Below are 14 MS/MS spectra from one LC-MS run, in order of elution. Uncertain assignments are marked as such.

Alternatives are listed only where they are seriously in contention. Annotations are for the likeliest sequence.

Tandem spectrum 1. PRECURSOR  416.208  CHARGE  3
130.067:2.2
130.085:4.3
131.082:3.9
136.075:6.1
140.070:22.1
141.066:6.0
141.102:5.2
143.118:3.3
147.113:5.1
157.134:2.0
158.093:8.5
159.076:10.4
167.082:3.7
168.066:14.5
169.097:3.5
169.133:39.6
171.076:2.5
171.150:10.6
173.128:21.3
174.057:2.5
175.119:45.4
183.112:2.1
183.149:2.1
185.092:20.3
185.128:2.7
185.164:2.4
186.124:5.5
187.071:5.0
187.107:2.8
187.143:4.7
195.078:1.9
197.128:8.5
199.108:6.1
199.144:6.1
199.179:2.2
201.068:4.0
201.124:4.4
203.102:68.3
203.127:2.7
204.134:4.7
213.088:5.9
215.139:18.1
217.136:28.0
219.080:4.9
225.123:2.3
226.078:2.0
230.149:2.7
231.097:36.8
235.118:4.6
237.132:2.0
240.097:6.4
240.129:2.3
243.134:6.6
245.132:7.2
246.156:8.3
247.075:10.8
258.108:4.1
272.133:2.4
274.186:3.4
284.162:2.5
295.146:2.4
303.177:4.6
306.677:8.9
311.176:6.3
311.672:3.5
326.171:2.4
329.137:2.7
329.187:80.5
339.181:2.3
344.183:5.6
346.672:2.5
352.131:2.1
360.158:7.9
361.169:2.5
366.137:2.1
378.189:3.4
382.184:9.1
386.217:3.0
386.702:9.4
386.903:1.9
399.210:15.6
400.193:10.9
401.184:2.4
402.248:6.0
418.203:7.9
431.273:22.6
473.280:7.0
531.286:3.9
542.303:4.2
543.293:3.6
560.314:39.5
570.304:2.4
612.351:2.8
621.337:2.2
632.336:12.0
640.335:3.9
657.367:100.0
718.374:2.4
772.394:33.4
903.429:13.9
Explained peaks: y1 (175.119), y2 (246.156), y3 (431.273), y4 (560.314), y5 (657.367), y5²⁺ (329.187), y6 (772.394), y6²⁺ (386.702), y7 (903.429), b2 (231.097), b3 (344.183), y1-NH3 (158.093), y4-H2O (542.303), y4-NH3 (543.293), y5-NH3 (640.335), y6-NH3²⁺ (378.189), b2-H2O (213.088), b3-H2O (326.171), a2 (203.102), internal-EL-CO (215.139), internal-LM-CO (217.136), internal-MD-CO (219.080), internal-EL-H2O (225.123), internal-EL (243.134), internal-LM (245.132), internal-MD (247.075), internal-LMD (360.158)
Rank 1: TELMDPEK(cam)AR
Chance of being right: 75%

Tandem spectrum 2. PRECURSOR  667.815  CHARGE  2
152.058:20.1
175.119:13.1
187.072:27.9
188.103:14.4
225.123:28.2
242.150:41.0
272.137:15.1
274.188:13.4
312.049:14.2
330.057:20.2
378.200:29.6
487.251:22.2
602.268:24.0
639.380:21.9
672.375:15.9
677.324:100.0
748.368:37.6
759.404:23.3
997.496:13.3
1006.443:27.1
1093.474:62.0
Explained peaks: y4 (378.200), y6 (677.324), y7 (748.368), y9 (1006.443), y10 (1093.474), b2 (242.150), y11-H2O²⁺ (602.268), b2-NH3 (225.123)
Rank 1: IQSEEAPW(ox)SSGK
Chance of being right: 40%

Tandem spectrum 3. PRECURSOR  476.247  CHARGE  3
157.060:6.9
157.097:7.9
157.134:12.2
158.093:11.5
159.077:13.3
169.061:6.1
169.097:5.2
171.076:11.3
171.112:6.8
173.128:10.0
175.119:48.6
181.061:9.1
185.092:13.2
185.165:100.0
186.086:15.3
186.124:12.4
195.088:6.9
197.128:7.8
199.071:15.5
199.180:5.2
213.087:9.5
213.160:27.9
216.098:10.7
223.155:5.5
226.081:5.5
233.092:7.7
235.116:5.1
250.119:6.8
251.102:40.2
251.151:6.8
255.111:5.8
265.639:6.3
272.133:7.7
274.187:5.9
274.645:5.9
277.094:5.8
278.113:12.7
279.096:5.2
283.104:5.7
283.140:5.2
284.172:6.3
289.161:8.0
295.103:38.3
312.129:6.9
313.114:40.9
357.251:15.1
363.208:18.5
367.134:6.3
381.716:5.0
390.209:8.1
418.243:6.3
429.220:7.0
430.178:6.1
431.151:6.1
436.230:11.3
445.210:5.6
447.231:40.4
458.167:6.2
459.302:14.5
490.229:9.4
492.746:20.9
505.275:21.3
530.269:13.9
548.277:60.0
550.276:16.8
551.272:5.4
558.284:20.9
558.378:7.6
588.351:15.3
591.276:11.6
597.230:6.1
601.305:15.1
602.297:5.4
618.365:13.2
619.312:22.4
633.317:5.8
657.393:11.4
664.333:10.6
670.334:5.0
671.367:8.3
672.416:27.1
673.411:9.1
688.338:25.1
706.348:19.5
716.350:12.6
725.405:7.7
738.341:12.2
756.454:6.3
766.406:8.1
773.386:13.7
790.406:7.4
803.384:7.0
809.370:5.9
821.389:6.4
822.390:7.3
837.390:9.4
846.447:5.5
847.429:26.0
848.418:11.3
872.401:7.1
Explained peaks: y1 (175.119), y4 (418.243), y5 (505.275), y6 (618.365), y8 (790.406), y9 (847.429), y10²⁺ (492.746), y13²⁺ (664.333), b2 (213.160), b8 (809.370), y1-NH3 (158.093), y7-NH3 (716.350), y8-NH3 (773.386), b6-H2O (619.312), a2 (185.165), internal-HGGN(deam) (367.134)
Rank 1: VLTEHGGN(deam)ISATAR
Chance of being right: 95%
PTMs: deamidation on N8
Protein: RegA, response regulator containing a Fis-type DNA-binding domain (regA, Q1LS55)

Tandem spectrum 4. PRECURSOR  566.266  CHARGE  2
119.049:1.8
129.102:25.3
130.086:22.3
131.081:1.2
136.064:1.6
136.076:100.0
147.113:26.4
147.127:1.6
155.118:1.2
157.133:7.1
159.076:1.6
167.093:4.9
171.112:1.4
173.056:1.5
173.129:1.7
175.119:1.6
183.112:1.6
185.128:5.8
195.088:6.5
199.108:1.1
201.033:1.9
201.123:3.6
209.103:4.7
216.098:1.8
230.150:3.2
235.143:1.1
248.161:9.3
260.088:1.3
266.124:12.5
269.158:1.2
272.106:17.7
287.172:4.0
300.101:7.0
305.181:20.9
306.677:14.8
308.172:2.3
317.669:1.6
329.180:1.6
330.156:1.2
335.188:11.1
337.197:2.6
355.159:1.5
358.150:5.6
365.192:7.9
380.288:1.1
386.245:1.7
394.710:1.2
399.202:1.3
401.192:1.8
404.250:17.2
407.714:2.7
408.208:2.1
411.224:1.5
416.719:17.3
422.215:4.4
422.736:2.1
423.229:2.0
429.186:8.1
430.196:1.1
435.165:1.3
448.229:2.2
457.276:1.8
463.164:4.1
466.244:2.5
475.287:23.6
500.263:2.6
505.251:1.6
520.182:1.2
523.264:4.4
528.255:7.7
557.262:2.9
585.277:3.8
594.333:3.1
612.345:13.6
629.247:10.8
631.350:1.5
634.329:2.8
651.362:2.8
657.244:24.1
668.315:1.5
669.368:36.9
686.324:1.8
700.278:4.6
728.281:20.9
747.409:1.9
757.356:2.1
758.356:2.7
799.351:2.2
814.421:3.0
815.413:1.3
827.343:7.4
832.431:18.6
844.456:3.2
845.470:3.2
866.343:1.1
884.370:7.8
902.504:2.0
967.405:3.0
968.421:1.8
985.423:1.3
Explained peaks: y1 (147.113), y2 (248.161), y3 (305.181), y4 (404.250), y5 (475.287), y6 (612.345), y6²⁺ (306.677), y7 (669.368), y7²⁺ (335.188), y8 (832.431), y8²⁺ (416.719), b2 (201.033), b3 (300.101), b4 (463.164), b5 (520.182), b6 (657.244), b7 (728.281), b8 (827.343), b9 (884.370), b10 (985.423), y1-H2O (129.102), y1-NH3 (130.086), y2-H2O (230.150), y3-H2O (287.172), y5-H2O (457.276), y6-H2O (594.333), y7-H2O (651.362), y8-H2O (814.421), y8-H2O²⁺ (407.714), y8-NH3²⁺ (408.208), b10-H2O (967.405), a3 (272.106), a6 (629.247), a8 (799.351), precursor-H2O²⁺ (557.262), internal-GT-CO (131.081), internal-GT (159.076), internal-GH-CO (167.093), internal-AV (171.112), internal-GH (195.088), internal-HA (209.103), internal-GHA (266.124), internal-HAV (308.172), internal-AVGT (329.180), internal-YGH (358.150), internal-GHAV (365.192), internal-YGHA (429.186), imm(Y) (136.076)
Rank 1: C(pyrocam)GVYGHAVGTK
Chance of being right: 75%

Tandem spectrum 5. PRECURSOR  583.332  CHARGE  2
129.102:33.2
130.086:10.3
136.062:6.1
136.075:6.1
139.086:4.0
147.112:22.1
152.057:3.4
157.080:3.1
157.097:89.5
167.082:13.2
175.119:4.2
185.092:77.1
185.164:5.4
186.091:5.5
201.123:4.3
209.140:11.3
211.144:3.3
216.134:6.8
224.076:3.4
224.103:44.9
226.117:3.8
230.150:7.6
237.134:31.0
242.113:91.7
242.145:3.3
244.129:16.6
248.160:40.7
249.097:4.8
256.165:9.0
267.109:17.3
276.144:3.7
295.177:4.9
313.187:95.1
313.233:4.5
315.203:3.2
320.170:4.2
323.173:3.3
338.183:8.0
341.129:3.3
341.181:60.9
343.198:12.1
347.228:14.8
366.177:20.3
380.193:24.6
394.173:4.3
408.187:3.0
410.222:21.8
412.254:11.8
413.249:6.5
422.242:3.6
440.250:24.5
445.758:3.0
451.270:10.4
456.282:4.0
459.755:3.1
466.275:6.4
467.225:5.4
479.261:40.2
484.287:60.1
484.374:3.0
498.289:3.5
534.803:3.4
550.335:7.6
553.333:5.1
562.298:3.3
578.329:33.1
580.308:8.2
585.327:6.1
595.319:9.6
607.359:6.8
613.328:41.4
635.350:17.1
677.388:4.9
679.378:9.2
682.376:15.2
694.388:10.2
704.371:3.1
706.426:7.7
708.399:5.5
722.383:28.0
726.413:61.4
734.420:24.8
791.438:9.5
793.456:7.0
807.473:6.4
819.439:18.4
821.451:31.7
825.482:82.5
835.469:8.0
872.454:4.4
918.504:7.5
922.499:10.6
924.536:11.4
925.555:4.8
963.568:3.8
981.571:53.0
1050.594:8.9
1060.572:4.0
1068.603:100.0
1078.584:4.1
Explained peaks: y1 (147.112), y2 (248.160), y3 (347.228), y4 (484.287), y5 (613.328), y6 (726.413), y7 (825.482), y7²⁺ (413.249), y9 (981.571), y10 (1068.603), y10²⁺ (534.803), b2 (185.092), b3 (242.113), b4 (341.181), b5 (440.250), b6 (553.333), b7 (682.376), b8 (819.439), b8²⁺ (410.222), b9 (918.504), b9²⁺ (459.755), y1-H2O (129.102), y1-NH3 (130.086), y2-H2O (230.150), y4-H2O (466.275), y5-H2O (595.319), y6-H2O (708.399), y7-H2O (807.473), y9-H2O (963.568), y10-H2O (1050.594), b2-H2O (167.082), b3-H2O (224.103), b4-H2O (323.173), b5-H2O (422.242), a2 (157.097), a4 (313.187), a5 (412.254), a8 (791.438), internal-VT (201.123), internal-HV-CO (209.140), internal-SGV-H2O (226.117), internal-HV (237.134), internal-SGV (244.129), internal-EH-H2O (249.097), internal-GVV (256.165), internal-EH (267.109), internal-HVT-H2O (320.170), internal-HVT (338.183), internal-SGVV (343.198), internal-EHV (366.177), internal-IEH (380.193), internal-EHVT (467.225), internal-VIEH (479.261)
Rank 1: PSGVVIEHVTK
Chance of being right: 99%
PTMs: none
Protein: Peptidyl-prolyl cis-trans isomerase (Rmet_5623, Q1LBJ4)

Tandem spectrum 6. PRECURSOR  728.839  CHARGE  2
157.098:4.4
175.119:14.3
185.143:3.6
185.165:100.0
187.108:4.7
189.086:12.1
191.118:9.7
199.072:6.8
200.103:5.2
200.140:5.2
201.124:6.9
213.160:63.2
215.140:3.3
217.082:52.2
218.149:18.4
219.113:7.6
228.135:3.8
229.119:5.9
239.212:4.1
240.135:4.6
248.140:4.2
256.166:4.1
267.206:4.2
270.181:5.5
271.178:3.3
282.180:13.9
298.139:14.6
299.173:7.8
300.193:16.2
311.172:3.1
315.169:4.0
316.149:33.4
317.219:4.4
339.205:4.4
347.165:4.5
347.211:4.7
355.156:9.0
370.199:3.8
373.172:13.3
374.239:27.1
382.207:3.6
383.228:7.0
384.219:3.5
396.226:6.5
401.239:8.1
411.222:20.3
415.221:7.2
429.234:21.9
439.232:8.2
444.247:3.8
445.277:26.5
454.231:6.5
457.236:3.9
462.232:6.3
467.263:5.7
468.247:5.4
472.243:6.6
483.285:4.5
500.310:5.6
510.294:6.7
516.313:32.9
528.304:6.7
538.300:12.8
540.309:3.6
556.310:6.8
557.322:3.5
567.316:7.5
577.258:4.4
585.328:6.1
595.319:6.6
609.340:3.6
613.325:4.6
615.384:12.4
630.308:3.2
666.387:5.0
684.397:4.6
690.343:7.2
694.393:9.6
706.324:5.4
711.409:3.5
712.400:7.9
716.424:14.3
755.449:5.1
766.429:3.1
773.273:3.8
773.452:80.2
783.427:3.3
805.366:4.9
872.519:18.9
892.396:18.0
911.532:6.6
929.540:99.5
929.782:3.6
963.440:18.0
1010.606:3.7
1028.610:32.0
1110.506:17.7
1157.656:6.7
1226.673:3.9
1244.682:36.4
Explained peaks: y1 (175.119), y4 (462.232), y5 (577.258), y6 (690.343), y7 (805.366), y8 (892.396), y9 (963.440), y10 (1110.506), b2 (219.113), a2 (191.118)
Rank 1: FAQFASDLDDATR
Chance of being right: 90%
PTMs: none
Protein: ATP synthase subunit alpha (atpA, Q1LHK8)

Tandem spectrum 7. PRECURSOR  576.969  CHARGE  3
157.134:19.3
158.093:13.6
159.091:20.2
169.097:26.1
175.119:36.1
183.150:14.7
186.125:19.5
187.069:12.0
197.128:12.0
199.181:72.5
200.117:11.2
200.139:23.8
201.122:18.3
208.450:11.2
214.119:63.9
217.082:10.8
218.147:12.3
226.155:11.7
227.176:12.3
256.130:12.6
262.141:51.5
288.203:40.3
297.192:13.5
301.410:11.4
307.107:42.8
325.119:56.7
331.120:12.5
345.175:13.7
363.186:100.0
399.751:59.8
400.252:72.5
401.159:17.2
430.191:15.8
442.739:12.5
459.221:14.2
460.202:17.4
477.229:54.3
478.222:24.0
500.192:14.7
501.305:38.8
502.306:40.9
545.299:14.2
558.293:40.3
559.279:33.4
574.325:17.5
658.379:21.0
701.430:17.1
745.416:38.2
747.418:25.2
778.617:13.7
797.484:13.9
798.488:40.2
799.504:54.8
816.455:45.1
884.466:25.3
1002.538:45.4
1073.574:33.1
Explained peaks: y1 (175.119), y2 (288.203), y4 (545.299), y5 (658.379), y6 (745.416), y7 (816.455), y8 (1002.538), y9 (1073.574), b2 (227.176), y1-NH3 (158.093), a2 (199.181), imm(W) (159.091)
Rank 1: LLM(ox)SGHAWASLQELR via the M+1 peak
Chance of being right: 95%
PTMs: oxidation on M3
Protein: Poly(A) polymerase I (pcnB, Q1LJ89)

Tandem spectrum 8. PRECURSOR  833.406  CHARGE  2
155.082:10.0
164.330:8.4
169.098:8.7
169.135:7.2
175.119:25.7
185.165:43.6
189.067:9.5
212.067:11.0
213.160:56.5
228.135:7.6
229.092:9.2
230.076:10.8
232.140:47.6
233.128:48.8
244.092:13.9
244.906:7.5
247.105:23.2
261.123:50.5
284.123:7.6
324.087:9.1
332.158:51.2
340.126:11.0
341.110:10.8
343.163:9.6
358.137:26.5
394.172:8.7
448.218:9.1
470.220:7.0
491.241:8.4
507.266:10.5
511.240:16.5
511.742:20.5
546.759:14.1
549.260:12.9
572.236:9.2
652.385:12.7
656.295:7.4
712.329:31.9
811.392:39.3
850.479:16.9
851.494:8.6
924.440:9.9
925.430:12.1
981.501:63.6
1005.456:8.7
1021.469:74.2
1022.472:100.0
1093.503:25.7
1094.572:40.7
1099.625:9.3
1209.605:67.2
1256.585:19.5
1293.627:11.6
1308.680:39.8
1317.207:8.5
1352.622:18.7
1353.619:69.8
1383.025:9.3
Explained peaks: y1 (175.119), y2 (232.140), y4 (448.218), y5 (549.260), y6 (712.329), y7 (811.392), y9 (981.501), y10 (1094.572), y11 (1209.605), y12 (1308.680), b2 (230.076), b3 (358.137), b5 (572.236), b2-H2O (212.067), b3-H2O (340.126), b3-NH3 (341.110), internal-N(deam)QV (343.163)
Rank 1: NN(deam)QVDLGLVYTTDGR
Chance of being right: 50%
Runners-up: N(deam)NQVDLGLVYTTDGR 30%; NNQ(deam)VDLGLVYTTDGR 15%
Too few site-determining ions to place the modification firmly.
Protein: Substrate-binding region of ABC-type glycine betaine transport system: QATfamily (Rmet_0800, Q1LQ90)

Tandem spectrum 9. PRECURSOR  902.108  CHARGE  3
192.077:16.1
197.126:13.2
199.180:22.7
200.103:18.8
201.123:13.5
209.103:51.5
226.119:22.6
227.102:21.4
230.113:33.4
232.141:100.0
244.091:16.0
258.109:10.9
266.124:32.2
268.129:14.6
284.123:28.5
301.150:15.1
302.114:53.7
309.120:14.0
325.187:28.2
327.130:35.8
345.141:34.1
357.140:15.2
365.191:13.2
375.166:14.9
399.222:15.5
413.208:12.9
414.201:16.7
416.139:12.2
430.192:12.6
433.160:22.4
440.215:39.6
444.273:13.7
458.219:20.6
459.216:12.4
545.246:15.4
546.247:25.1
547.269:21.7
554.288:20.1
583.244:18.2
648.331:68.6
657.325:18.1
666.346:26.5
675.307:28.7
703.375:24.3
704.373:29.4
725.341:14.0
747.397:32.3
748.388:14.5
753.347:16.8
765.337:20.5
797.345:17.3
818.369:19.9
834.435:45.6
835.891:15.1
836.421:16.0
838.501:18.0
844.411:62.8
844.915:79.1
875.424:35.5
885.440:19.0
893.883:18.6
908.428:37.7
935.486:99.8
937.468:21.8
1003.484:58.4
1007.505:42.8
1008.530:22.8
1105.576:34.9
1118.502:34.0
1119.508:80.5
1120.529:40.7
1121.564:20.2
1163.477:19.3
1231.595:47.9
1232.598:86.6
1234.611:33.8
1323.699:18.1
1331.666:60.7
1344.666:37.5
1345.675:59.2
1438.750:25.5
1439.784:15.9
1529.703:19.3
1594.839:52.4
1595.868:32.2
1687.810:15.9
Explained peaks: y2 (232.141), y6 (648.331), y7 (747.397), y8 (834.435), y9 (935.486), y11 (1105.576), y12 (1234.611), y13 (1331.666), y13²⁺ (666.346), y17 (1687.810), y17²⁺ (844.411), b3 (200.103), b4 (301.150), y17-NH3²⁺ (835.891), b7-H2O (675.307), b9-H2O (885.440), internal-PEG (284.123), internal-PLN (325.187), internal-NPN(deam) (327.130), internal-PN(deam)GS (357.140), internal-LNPN(deam) (440.215), y17²⁺ iso1 (844.915)
Rank 1: GAATQTYPLNPN(deam)GSPEGITSVTTVDGR
Chance of being right: 90%
PTMs: deamidation on N12
Protein: Phosphoribosylformylglycinamidine synthase (purL, Q1LM77)

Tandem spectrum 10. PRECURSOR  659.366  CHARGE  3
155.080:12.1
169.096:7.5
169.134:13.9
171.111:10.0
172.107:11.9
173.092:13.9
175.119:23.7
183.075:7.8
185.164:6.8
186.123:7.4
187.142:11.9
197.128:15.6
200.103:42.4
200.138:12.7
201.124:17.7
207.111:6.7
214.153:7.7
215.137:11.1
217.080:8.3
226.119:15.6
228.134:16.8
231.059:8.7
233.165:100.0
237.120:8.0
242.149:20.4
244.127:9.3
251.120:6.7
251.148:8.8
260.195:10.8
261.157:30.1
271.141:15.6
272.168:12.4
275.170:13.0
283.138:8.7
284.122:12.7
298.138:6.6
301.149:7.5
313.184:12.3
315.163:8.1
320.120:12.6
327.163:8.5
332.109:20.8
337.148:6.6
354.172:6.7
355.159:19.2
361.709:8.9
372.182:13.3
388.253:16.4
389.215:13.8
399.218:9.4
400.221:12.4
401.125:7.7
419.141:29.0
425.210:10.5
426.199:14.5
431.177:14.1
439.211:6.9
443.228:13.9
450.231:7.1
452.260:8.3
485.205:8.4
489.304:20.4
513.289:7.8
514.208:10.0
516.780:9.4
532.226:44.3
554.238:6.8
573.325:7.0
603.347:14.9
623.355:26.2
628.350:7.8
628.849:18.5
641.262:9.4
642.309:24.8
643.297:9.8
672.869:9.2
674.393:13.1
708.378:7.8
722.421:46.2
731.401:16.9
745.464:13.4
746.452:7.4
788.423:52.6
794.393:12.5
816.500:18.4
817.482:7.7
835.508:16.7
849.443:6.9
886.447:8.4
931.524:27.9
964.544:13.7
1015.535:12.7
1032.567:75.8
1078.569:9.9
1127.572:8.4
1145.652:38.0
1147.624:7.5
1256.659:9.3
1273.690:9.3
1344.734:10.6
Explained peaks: y2 (260.195), y4 (388.253), y5 (489.304), y7 (745.464), y8 (816.500), y9 (931.524), y10 (1032.567), y10²⁺ (516.780), y11 (1145.652), y11²⁺ (573.325), y12 (1273.690), y13 (1344.734), y13²⁺ (672.869), y14²⁺ (708.378), b2 (261.157), b3 (389.215), y10-NH3 (1015.535), y12-NH3 (1256.659), y12-H2O²⁺ (628.350), y12-NH3²⁺ (628.849), y17-H2O²⁺ (849.443), b3-NH3 (372.182), b4-NH3 (443.228), a2 (233.165), internal-AGI (242.149), internal-ATA (244.127), internal-QAT-H2O (283.138), internal-QAT (301.149), internal-LQA (313.184), internal-ATAA (315.163)
Rank 1: FLQATAAQITDAAK(cam)TAGIK
Chance of being right: 75%

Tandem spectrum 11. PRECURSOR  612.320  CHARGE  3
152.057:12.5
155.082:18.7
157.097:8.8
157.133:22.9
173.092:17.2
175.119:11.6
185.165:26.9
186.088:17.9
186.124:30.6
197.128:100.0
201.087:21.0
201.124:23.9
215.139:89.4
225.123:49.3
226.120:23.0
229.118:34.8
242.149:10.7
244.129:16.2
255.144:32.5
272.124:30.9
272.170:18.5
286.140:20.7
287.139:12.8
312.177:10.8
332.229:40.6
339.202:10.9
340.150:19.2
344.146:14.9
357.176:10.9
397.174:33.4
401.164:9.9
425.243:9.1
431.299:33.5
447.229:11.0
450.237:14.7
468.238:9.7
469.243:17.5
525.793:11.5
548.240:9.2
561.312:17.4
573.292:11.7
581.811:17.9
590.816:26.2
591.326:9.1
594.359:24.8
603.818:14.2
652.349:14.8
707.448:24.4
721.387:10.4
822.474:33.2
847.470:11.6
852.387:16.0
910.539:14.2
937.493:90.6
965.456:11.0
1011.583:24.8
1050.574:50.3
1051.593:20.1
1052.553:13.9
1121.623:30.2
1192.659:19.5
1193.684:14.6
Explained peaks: y3 (332.229), y4 (431.299), y5 (594.359), y6 (707.448), y7 (822.474), y8 (937.493), y9 (1050.574), y9²⁺ (525.793), y10 (1121.623), y10²⁺ (561.312), y11 (1192.659), y12-H2O²⁺ (652.349), b2-H2O (225.123), b3-H2O (340.150), b4-H2O (397.174), a2 (215.139), internal-GV (157.097), internal-EA-CO (173.092), internal-GK (186.124), internal-EA (201.087), internal-LN(deam)-CO (201.124), internal-LN(deam) (229.118), internal-N(deam)GV (272.124), internal-LN(deam)G (286.140), internal-LDD (344.146), internal-GVEA (357.176), internal-N(deam)GVE (401.164)
Rank 1: ELN(deam)GVEAALDDLYVGKK
Chance of being right: 90%
PTMs: deamidation on N3
Protein: prephenate dehydrogenase (tyrA, Q1LQH2)

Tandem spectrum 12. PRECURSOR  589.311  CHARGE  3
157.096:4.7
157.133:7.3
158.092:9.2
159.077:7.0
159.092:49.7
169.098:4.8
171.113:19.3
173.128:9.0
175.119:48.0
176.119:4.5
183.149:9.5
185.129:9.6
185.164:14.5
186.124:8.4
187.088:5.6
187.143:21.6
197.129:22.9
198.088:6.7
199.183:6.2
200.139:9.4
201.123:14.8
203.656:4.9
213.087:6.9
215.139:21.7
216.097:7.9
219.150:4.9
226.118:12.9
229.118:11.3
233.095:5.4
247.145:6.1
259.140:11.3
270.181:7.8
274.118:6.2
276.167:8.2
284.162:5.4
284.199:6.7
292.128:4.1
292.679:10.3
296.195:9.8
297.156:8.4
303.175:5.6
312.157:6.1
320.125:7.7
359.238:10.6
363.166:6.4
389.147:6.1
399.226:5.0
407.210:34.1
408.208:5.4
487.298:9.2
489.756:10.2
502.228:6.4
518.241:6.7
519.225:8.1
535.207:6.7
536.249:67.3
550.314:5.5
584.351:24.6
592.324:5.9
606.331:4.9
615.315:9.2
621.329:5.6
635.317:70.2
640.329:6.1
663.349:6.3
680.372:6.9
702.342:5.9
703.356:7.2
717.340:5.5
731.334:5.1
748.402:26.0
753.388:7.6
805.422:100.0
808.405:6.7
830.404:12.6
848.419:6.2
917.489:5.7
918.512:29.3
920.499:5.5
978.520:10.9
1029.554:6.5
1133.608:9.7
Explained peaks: y1 (175.119), y2 (276.167), y3 (407.210), y4 (536.249), y5 (635.317), y6 (748.402), y7 (805.422), y8 (918.512), y10 (1133.608), b2 (215.139), b8 (848.419), y1-NH3 (158.092), y2-NH3 (259.140), y4-H2O (518.241), y4-NH3 (519.225), b2-H2O (197.129), b3-H2O (296.195), b6-H2O (615.315), b7-H2O (702.342), b8-H2O (830.404), a2 (187.143), internal-LG (171.113), internal-TV-CO (173.128), internal-SQ-H2O (198.088), internal-TV (201.123), internal-SQ (216.097), internal-VE (229.118), internal-MT (233.095), internal-GLV (270.181), internal-GFS-H2O (274.118), internal-LGL (284.199), internal-GFS (292.128), internal-N(deam)GF (320.125), internal-FSQ (363.166), internal-GLVE (399.226)
Rank 1: ITVN(deam)GFSQLGLVEMTR
Chance of being right: 90%
PTMs: deamidation on N4
Protein: Ribonuclease G (rng, Q1LQB2)

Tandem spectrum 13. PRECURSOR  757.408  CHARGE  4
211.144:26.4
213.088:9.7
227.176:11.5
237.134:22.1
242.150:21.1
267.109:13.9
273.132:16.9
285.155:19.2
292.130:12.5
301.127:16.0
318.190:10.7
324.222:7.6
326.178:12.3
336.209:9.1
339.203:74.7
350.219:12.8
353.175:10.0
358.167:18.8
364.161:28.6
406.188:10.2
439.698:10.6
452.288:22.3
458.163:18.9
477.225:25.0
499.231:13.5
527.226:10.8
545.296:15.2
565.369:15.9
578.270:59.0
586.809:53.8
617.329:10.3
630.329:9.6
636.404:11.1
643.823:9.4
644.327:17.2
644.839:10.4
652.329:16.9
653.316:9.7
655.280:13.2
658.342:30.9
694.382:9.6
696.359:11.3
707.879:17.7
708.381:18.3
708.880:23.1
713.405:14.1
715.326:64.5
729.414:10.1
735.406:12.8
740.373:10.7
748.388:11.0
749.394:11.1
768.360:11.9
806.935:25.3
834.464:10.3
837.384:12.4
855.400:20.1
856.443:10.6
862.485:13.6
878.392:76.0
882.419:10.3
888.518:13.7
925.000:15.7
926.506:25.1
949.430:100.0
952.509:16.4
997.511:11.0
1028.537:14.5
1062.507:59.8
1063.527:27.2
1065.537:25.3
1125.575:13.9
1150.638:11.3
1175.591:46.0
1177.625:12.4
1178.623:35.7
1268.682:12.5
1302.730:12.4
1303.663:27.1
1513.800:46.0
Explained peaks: y3 (406.188), y4 (477.225), y5 (578.270), y6 (715.326), y6²⁺ (358.167), y7 (878.392), y7²⁺ (439.698), y8 (949.430), y9 (1062.507), y10 (1175.591), y11 (1303.663), y11²⁺ (652.329), y12²⁺ (708.880), y14²⁺ (806.935), y16²⁺ (925.000), b3 (364.161), b4 (527.226), b6 (655.280), b7 (768.360), b8 (855.400), b10 (1065.537), b11 (1178.623), b12²⁺ (658.342), b13²⁺ (707.879), b14 (1513.800), b16²⁺ (862.485), b17²⁺ (926.506), y11-NH3²⁺ (643.823), y13-H2O²⁺ (748.388), b8-H2O (837.384), a4 (499.231), a7 (740.373), internal-PI (211.144), internal-IL (227.176), internal-HV (237.134), internal-LQ (242.150), internal-EH (267.109), internal-HY-CO (273.132), internal-YGA (292.130), internal-HY (301.127), internal-PLQ (339.203), internal-LHV (350.219), internal-PLQL (452.288), internal-PLQLL (565.369), internal-PLQLLA (636.404), b13²⁺ iso1 (708.381)
Rank 1: PEHYGALSPILHVVPLQLLAYHTAC(cam)AR
Chance of being right: 99%
PTMs: carbamidomethylation on C25
Protein: Glutamine--fructose-6-phosphate aminotransferase [isomerizing] (glmS, Q1LS03)

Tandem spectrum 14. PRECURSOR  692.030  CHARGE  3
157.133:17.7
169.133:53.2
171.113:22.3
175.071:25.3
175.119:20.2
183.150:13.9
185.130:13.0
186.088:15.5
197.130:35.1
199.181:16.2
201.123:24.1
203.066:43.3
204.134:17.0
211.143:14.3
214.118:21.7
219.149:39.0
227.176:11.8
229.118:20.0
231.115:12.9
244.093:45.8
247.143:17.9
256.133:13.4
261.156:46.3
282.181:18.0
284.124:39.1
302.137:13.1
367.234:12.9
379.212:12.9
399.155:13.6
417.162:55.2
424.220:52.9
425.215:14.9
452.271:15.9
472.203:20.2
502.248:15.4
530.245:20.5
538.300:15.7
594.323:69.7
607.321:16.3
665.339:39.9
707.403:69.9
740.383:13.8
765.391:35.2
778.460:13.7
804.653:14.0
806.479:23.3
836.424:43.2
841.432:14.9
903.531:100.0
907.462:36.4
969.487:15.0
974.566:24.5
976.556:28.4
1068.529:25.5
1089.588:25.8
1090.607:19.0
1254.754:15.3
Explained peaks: y2 (204.134), y3 (261.156), y4 (424.220), y6 (594.323), y7 (707.403), y8 (806.479), y9 (903.531), y9²⁺ (452.271), y10 (974.566), y11 (1089.588), b2 (203.066), b3 (302.137), b4 (417.162), b5 (530.245), b3-H2O (284.124), b4-H2O (399.155), a2 (175.071), a5 (502.248), internal-PV-CO (169.133), internal-LG (171.113), internal-PV (197.130), internal-DI-CO (201.123), internal-VN (214.118), internal-DI (229.118), internal-NE (244.093), internal-PVLG (367.234), internal-NELD (472.203)
Rank 1: N(deam)SVDIVNELDAPVLGLYGGK
Chance of being right: 98%
PTMs: deamidation on N1
Protein: Carboxymethylenebutenolidase (Dienelactone hydrolase) (Rmet_2622, Q1LK27)

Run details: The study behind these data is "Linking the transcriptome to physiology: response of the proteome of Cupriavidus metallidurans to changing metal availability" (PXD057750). Source species: Cupriavidus metallidurans CH34. Sample details: medium: Tris-buffered mineral salt medium with sodium gluconate. Cleavage enzyme: trypsin. The instrument in this experiment was Orbitrap Exploris 480; ions were fragmented by HCD.